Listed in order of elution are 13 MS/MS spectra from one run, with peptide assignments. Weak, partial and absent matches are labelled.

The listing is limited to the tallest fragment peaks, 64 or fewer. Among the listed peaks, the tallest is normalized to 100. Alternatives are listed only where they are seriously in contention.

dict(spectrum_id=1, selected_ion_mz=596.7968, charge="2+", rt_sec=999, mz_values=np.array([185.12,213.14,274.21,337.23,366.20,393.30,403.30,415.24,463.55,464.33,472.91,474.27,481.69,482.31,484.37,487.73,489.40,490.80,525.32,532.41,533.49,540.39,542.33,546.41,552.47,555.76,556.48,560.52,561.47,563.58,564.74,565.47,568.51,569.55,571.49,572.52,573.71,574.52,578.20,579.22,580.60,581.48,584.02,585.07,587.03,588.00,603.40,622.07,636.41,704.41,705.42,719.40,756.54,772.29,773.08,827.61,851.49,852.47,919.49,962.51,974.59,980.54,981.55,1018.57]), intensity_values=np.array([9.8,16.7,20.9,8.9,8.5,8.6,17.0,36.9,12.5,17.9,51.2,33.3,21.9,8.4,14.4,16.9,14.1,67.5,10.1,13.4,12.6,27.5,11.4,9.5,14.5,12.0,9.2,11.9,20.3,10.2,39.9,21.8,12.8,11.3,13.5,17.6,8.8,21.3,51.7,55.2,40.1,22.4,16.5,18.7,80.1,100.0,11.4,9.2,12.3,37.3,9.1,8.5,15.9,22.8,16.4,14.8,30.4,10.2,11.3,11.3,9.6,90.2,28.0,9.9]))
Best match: IVQ(deam)M(ox)TEAEVR (almost certain, 99%)
Annotation: 274.21 (y2); 403.30 (y3); 474.27 (y4); 603.40 (y5); 704.41 (y6); 851.49 (y7); 980.54 (y8); 490.80 (y8++); 540.39 (y9++); 213.14 (b2); 489.40 (b4); 719.40 (b6); 919.49 (b8); 1018.57 (b9); 962.51 (y8-H2O); 185.12 (a2); 588.00 (prec-H2O++); 705.42 (y6 isotope); 852.47 (y7 isotope); 981.55 (y8 isotope)

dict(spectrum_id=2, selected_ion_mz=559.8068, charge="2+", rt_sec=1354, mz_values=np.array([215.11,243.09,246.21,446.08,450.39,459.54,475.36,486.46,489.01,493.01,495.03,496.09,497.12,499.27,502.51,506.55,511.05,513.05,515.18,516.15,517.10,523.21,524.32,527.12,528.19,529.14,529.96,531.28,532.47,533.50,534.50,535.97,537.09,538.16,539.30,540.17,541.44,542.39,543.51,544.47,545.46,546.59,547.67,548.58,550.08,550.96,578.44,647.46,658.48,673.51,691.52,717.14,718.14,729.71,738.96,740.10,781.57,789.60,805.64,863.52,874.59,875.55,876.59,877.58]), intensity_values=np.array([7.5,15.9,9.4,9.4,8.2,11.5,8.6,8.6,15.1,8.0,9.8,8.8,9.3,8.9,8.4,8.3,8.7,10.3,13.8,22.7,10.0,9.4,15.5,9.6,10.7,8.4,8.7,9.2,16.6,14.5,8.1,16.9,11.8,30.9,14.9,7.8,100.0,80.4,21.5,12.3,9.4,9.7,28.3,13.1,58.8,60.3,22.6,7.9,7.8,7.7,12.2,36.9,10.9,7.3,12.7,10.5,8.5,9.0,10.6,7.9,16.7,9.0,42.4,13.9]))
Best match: LQ(deam)ANISTGVSK (highly likely, 95%)
Annotation: 246.21 (y5++); 578.44 (y6); 691.52 (y7); 805.64 (y8); 876.59 (y9); 243.09 (b2); 541.44 (b5); 673.51 (y7-H2O); 524.32 (b5-NH3); 215.11 (a2); 550.96 (prec-H2O++); 877.58 (y9 isotope)

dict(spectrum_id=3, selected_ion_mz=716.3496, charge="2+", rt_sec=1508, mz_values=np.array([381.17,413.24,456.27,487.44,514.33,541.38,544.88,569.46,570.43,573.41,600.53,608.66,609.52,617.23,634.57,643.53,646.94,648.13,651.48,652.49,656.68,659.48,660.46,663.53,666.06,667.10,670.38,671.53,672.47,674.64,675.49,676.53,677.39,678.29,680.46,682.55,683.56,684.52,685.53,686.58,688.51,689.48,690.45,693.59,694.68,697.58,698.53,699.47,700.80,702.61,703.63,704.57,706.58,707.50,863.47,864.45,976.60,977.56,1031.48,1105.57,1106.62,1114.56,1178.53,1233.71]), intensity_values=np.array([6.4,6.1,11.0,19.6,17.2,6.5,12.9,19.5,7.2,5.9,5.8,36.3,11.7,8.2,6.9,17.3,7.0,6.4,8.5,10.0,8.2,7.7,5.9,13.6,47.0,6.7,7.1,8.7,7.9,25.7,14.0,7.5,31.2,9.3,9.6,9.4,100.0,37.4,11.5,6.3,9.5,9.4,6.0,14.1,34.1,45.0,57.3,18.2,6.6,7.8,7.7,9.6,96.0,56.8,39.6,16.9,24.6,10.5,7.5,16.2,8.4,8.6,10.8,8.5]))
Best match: TPQQ(deam)LWYTHEK (highly likely, 95%)
Annotation: 413.24 (y3); 514.33 (y4); 677.39 (y5); 863.47 (y6); 976.60 (y7); 1105.57 (y8); 1233.71 (y9); 666.06 (y10++); 456.27 (b4); 569.46 (b5); 643.53 (b10++); 659.48 (y5-H2O); 541.38 (a5); 570.43 (b5 isotope); 678.29 (y5 isotope); 864.45 (y6 isotope); 977.56 (y7 isotope); 1106.62 (y8 isotope)

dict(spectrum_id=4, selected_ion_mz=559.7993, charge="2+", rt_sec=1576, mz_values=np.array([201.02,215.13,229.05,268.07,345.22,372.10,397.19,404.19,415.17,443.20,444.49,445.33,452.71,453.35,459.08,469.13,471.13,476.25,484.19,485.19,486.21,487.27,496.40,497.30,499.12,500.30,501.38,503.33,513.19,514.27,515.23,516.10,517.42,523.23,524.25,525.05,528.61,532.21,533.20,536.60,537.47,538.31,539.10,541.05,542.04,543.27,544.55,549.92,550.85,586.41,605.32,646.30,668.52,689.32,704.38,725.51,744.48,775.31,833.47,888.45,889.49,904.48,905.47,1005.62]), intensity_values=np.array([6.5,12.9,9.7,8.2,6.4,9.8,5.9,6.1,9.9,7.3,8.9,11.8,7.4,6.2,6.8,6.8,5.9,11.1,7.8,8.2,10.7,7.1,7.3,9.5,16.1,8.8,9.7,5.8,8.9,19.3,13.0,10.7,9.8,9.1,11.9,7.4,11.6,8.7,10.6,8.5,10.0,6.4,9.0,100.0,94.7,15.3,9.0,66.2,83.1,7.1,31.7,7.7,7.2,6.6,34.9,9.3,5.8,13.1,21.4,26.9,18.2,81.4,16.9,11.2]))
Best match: LTAQ(deam)VEELSK (almost certain, 99%)
Annotation: 476.25 (y4); 605.32 (y5); 704.38 (y6); 833.47 (y7); 904.48 (y8); 452.71 (y8++); 1005.62 (y9); 503.33 (y9++); 215.13 (b2); 415.17 (b4); 514.27 (b5); 268.07 (b3-H2O); 397.19 (b4-H2O); 496.40 (b5-H2O); 497.30 (b5-NH3); 550.85 (prec-H2O++); 905.47 (y8 isotope)

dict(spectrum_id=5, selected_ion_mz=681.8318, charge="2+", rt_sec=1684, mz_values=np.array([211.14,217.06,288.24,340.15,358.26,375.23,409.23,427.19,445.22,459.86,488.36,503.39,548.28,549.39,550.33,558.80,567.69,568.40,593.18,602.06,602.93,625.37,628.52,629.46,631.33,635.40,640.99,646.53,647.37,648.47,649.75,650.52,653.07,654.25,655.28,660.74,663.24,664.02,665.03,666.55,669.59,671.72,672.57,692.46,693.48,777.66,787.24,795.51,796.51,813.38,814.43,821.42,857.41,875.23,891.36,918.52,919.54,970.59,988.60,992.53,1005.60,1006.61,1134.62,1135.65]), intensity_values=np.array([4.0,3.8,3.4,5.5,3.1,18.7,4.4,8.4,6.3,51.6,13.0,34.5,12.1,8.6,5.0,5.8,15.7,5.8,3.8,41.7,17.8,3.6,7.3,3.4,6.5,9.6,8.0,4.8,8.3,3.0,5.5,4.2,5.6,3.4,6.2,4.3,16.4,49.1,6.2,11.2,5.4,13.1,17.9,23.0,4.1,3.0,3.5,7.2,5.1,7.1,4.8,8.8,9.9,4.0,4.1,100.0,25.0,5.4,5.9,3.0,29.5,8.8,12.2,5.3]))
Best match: EVQ(deam)SPEGM(ox)ISLR (almost certain, 99%)
Annotation: 288.24 (y2); 375.23 (y3); 488.36 (y4); 635.40 (y5); 692.46 (y6); 821.42 (y7); 918.52 (y8); 459.86 (y8++); 1005.60 (y9); 503.39 (y9++); 1134.62 (y10); 567.69 (y10++); 445.22 (b4); 211.14 (b2-H2O); 340.15 (b3-H2O); 427.19 (b4-H2O); 857.41 (b8-H2O); 970.59 (b9-H2O); 693.48 (y6 isotope); 919.54 (y8 isotope); 1006.61 (y9 isotope); 1135.65 (y10 isotope)

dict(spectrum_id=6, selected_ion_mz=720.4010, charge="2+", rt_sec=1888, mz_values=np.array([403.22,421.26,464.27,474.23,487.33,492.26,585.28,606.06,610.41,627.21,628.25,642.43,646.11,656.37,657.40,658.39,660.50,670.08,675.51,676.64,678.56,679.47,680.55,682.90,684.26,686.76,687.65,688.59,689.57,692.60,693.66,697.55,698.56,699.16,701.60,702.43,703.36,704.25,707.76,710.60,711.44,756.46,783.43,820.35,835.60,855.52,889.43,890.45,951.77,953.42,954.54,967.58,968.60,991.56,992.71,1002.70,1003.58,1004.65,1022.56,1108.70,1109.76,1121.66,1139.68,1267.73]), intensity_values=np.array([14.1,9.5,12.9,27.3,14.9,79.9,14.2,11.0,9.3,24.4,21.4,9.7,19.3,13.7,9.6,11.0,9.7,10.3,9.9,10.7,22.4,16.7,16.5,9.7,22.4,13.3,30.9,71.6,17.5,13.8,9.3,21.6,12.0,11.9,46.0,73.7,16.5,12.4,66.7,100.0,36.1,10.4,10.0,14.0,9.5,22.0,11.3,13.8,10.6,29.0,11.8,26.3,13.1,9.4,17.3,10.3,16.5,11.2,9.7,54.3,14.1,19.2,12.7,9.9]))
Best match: SPM(ox)PGVVVAVSVKPG (almost certain, 98%)
Annotation: 487.33 (y5); 756.46 (y8); 855.52 (y9); 1108.70 (y12); 585.28 (b6); 684.26 (b7); 783.43 (b8); 953.42 (b10); 1139.68 (b12); 1267.73 (b13); 1022.56 (b11-H2O); 1121.66 (b12-H2O); 1109.76 (y12 isotope)

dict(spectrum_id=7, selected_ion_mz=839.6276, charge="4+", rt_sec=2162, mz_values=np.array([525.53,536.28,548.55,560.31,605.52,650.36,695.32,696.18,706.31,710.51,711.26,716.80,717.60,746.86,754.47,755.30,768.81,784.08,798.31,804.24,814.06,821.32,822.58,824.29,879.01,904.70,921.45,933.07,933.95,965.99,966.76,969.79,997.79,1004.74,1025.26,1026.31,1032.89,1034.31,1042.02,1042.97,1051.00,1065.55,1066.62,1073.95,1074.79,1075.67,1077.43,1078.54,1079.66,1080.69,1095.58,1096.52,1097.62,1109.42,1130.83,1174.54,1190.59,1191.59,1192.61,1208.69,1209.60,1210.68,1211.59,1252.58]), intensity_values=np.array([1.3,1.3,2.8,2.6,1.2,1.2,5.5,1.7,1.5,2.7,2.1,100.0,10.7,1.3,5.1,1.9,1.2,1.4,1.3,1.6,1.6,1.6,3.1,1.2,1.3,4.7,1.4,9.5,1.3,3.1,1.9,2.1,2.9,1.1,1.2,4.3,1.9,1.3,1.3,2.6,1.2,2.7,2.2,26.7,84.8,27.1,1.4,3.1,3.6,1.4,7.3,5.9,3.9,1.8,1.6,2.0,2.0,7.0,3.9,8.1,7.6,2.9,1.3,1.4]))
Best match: SGNSDVYENEIPGGQ(deam)YTNLHFQ(deam)AHSM(ox)GLGSK (less likely, 20%); else SGNSDVYENEIPGGQYTNLHFQ(deam)AHSM(ox)GLGSK as its M+1 isotope (less likely, 15%); else SGNSDVYENEIPGGQ(deam)YTN(deam)LHFQAHSM(ox)GLGSK (less likely, 10%); else SGNSDVYENEIPGGQYTN(deam)LHFQ(deam)AHSM(ox)GLGSK (less likely, 10%)
Annotation for the first candidate: 904.70 (y16++); 997.79 (y18++); 1026.31 (y19++); 1074.79 (y20++); 716.80 (y20+++); 933.07 (y25+++); 560.31 (b6); 1095.58 (b10); 1208.69 (b11); 1078.54 (b10-NH3); 1191.59 (b11-NH3); 1096.52 (b10 isotope); 1192.61 (b11-NH3 isotope); 1209.60 (b11 isotope)

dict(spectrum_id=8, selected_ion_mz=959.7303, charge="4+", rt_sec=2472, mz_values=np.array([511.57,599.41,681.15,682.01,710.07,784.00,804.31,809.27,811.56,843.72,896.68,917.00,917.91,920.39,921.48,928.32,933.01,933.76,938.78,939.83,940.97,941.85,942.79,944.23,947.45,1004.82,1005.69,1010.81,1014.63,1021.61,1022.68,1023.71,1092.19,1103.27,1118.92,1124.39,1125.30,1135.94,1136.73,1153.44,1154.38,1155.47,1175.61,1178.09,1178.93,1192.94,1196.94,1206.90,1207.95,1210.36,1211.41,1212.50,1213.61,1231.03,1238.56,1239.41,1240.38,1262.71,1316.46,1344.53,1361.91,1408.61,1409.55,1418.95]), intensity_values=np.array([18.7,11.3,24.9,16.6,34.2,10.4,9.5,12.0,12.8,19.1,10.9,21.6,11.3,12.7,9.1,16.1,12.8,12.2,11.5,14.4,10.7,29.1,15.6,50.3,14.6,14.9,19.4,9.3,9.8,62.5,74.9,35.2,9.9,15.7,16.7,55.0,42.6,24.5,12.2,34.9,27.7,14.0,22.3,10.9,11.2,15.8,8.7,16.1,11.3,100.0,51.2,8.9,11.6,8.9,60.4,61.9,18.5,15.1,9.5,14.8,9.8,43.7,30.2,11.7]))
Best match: GDFFPPERPQQLPHGLGGIGM(ox)GLGPGGQ(deam)PIDANHLNK (less likely, 20%); else GDFFPPERPQ(deam)QLPHGLGGIGM(ox)GLGPGGQPIDANHLNK (less likely, 10%); else GDFFPPERPQQ(deam)LPHGLGGIGM(ox)GLGPGGQPIDANHLNK (less likely, 5%)
These differ only in where the modification sits.
Annotation for the first candidate: 811.56 (y7); 1021.61 (y9); 710.07 (y14++); 1022.68 (b19++); 1153.44 (b22++); 1238.56 (b24++); 1408.61 (b28++); 1124.39 (b21++ or y33+++)

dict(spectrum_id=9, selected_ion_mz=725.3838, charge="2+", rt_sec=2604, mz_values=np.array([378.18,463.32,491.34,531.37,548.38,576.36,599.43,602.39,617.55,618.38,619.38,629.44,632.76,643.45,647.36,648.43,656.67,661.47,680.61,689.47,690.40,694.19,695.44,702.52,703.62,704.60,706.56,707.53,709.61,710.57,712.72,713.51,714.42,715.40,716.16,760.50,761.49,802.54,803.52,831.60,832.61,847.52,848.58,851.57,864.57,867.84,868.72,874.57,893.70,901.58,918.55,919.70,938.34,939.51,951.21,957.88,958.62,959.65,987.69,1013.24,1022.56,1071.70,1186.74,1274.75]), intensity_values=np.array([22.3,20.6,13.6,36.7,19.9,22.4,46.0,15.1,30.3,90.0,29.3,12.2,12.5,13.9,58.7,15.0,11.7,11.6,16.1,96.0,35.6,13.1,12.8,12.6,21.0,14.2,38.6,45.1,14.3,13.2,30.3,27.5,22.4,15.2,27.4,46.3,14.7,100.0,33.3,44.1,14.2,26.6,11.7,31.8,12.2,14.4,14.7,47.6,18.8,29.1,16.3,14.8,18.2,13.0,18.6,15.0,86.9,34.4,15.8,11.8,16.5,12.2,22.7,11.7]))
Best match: YVDIGVLASDLQR as its M+1 isotope (highly likely, 90%)
Annotation: 531.37 (y4); 618.38 (y5); 689.47 (y6); 802.54 (y7); 901.58 (y8); 958.62 (y9); 1071.70 (y10); 1186.74 (y11); 643.45 (y12++); 378.18 (b3); 491.34 (b4); 548.38 (b5); 647.36 (b6); 760.50 (b7); 831.60 (b8); 918.55 (b9); 1274.75 (b12); 629.44 (b6-H2O); 463.32 (a4); 716.16 (prec-H2O++); 619.38 (y5 isotope); 648.43 (b6 isotope); 690.40 (y6 isotope); 761.49 (b7 isotope); 803.52 (y7 isotope); 832.61 (b8 isotope); 959.65 (y9 isotope)

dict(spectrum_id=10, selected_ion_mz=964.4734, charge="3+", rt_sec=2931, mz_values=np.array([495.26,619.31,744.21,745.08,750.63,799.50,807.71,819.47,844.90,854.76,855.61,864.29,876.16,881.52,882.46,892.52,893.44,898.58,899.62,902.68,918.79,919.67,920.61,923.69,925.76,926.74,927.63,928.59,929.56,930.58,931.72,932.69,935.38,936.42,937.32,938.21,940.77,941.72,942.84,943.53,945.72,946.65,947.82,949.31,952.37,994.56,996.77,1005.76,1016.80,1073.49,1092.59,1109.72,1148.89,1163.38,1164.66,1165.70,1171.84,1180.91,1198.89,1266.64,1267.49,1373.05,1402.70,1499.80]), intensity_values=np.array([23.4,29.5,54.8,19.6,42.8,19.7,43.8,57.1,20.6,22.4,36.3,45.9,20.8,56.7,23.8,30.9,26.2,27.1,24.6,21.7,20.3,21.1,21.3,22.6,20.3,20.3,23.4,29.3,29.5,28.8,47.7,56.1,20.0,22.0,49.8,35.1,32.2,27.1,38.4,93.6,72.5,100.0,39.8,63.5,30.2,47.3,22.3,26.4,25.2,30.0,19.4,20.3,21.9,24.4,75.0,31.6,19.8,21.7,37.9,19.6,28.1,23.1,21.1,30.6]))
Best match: HWTNFVITENAN(deam)DAIGILNNSASFNK (less likely, 30%); else HWTNFVITEN(deam)ANDAIGILNNSASFNK (less likely, 25%); else HWTN(deam)FVITENANDAIGILNNSASFNK (less likely, 20%)
These differ only in where the modification sits.
Annotation for the first candidate: 495.26 (y4); 881.52 (y8); 994.56 (y9); 1164.66 (y11); 898.58 (b7); 807.71 (b14++); 864.29 (b15++); 949.31 (b17++); 1198.89 (b22++); 1373.05 (b25++); 855.61 (b15-H2O++); 1165.70 (y11 isotope)

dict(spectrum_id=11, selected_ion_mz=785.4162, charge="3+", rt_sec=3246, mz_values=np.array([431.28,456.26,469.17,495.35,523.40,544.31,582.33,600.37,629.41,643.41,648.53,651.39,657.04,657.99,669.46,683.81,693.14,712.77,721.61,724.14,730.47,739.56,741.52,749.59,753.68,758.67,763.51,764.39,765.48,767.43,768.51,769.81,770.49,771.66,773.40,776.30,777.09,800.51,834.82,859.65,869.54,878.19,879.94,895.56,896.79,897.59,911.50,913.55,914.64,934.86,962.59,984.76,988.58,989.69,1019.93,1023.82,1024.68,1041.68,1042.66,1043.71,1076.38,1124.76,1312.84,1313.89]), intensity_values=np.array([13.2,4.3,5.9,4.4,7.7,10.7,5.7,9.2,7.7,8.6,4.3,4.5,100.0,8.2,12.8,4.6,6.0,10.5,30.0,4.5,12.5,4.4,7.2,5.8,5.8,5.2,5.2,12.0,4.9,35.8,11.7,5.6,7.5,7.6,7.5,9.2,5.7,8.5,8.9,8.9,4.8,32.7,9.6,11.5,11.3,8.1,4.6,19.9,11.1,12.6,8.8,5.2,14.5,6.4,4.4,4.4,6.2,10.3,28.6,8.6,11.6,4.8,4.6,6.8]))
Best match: EVEEISLLQ(deam)PQVEESVLNLGK (more likely than not, 75%); else EVEEISLLQPQ(deam)VEESVLNLGK (less likely, 25%)
These differ only in where the modification sits.
Annotation for the first candidate: 431.28 (y4); 643.41 (y6); 730.47 (y7); 859.65 (y8); 988.58 (y9); 1312.84 (y12); 657.04 (y12++); 721.61 (y13++); 834.82 (y15++); 878.19 (y16++); 934.86 (y17++); 600.37 (b5); 800.51 (b7); 913.55 (b8); 1042.66 (b9); 962.59 (b17++); 1076.38 (b19++); 469.17 (b4-H2O); 582.33 (b5-H2O); 669.46 (b6-H2O); 895.56 (b8-H2O); 739.56 (b13-H2O++); 544.31 (y5 or y10++); 914.64 (b8 isotope); 989.69 (y9 isotope); 1043.71 (b9 isotope)

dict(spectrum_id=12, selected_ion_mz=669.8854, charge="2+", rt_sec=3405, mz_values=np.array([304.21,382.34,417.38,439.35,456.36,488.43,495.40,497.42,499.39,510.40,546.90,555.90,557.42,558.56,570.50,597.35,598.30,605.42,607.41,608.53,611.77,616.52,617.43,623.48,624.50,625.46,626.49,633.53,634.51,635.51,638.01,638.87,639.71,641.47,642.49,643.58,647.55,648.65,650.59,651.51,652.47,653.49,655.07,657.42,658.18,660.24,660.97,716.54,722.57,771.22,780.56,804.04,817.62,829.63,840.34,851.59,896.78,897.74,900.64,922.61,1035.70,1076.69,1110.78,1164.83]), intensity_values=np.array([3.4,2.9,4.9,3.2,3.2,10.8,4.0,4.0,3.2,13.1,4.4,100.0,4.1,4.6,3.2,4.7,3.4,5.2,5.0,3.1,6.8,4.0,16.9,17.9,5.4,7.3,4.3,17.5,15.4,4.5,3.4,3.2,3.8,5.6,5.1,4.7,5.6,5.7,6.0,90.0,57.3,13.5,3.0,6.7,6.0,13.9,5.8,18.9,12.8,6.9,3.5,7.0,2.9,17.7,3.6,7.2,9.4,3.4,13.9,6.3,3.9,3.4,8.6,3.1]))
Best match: IDPLALVQ(deam)AIER (almost certain, 99%)
Annotation: 304.21 (y2); 417.38 (y3); 488.43 (y4); 617.43 (y5); 716.54 (y6); 829.63 (y7); 900.64 (y8); 1110.78 (y10); 555.90 (y10++); 439.35 (b4); 510.40 (b5); 623.48 (b6); 722.57 (b7); 851.59 (b8); 922.61 (b9); 1035.70 (b10); 1164.83 (b11); 605.42 (b6-H2O); 624.50 (b6 isotope)

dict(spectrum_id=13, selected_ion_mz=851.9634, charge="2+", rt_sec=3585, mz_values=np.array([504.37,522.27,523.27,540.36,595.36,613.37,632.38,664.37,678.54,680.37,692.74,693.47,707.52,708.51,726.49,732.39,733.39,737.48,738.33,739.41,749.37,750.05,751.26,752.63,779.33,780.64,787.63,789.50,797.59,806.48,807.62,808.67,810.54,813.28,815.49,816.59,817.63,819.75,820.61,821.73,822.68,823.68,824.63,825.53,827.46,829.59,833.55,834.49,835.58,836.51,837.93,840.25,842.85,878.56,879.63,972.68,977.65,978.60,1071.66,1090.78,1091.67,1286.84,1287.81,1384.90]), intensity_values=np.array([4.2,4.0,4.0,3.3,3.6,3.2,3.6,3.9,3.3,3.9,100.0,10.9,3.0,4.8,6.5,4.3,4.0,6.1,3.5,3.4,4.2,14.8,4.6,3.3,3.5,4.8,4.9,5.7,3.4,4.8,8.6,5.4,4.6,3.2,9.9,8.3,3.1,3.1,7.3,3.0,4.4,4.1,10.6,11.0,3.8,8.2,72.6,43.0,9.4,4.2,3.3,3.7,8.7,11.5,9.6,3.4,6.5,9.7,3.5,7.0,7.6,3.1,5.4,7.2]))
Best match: GFN(deam)PPVLVFVQSIER (about even, 40%); else GFNPPVLVFVQ(deam)SIER (less likely, 5%)
These differ only in where the modification sits.
Annotation for the first candidate: 504.37 (y4); 632.38 (y5); 878.56 (y7); 977.65 (y8); 1090.78 (y9); 692.74 (y12++); 750.05 (y13++); 613.37 (b6); 726.49 (b7); 825.53 (b8); 972.68 (b9); 1071.66 (b10); 595.36 (b6-H2O); 708.51 (b7-H2O); 807.62 (b8-H2O); 797.59 (a8); 842.85 (prec-H2O++); 808.67 (b8-H2O isotope)

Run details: Biological source: Homo sapiens. Conditions of this sample: strain: HEK293T; material: cells; treatment: bait: MALAT1-targeting guide RNA; method: CARPID proximity labelling, LC-MS/MS. Digestion protease: trypsin. The fragment scans are low resolution (about ±0.5 m/z).